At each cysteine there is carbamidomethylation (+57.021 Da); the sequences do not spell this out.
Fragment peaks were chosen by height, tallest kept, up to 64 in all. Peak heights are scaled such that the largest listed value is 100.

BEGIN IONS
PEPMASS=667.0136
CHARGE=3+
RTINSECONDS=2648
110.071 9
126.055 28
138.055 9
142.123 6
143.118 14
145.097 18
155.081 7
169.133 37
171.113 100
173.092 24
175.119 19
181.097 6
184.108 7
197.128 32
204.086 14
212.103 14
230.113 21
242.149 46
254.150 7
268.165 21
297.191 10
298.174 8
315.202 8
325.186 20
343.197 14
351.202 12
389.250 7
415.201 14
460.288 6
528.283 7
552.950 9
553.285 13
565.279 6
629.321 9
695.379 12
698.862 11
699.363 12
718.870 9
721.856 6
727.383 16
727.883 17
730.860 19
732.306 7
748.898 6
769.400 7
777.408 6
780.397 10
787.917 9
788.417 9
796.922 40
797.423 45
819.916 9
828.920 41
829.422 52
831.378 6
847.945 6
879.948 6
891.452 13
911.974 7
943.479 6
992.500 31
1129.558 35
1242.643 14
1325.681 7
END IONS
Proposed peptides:
1. LGATPVAM(ox)LHTNN(hexnac)ATLR (85%)
PTMs: oxidation on M8 and an N-acetylhexosamine on N13
Elemental formula: C84H143N25O29S
Calculated monoisotopic mass: 1998.0204 Da
Precursor error: -0.7 ppm
Cleavages seen: 14 of 16
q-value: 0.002
Ions assigned: 110.071 = imm. H | 143.118 = a2 | 145.097 = AT-CO internal | 155.081 = AT-H2O internal | 169.133 = PV-CO internal | 171.113 = b2 | 173.092 = AT internal | 175.119 = y1 | 197.128 = PV internal | 212.103 = GAT-H2O internal | 230.113 = GAT internal | 242.149 = b3 | 268.165 = PVA internal | 298.174 = TPV internal | 315.202 = a4 | 325.186 = b4-H2O | 343.197 = b4 | 389.250 = y3 | 415.201 = PVAM(ox) internal | 460.288 = y4 | 528.283 = PVAM(ox)L internal | 565.279 = y8++ | 629.321 = y16+++ | 698.862 = y11-CH4SO++ | 699.363 = y11-CH4SO++ isotope | 721.856 = y11-H2O++ | 730.860 = y11++ | 777.408 = y5 | 780.397 = y12++ | 796.922 = y13-CH4SO++ | 797.423 = y13-CH4SO++ isotope | 819.916 = y13-H2O++ | 828.920 = y13++ | 829.422 = y13++ isotope | 891.452 = y6 | 943.479 = y16++ | 992.500 = y7 | 1129.558 = y8 | 1242.643 = y9 | 1325.681 = y10-CH4SO

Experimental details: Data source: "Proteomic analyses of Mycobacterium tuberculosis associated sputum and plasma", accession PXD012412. Species in the dataset: Mycobacterium tuberculosis and Homo sapiens. Sample conditions: extract: FASP tryptic digest. Proteins were subjected to digestion with trypsin. Instrument = Q Exactive; fragmentation = HCD.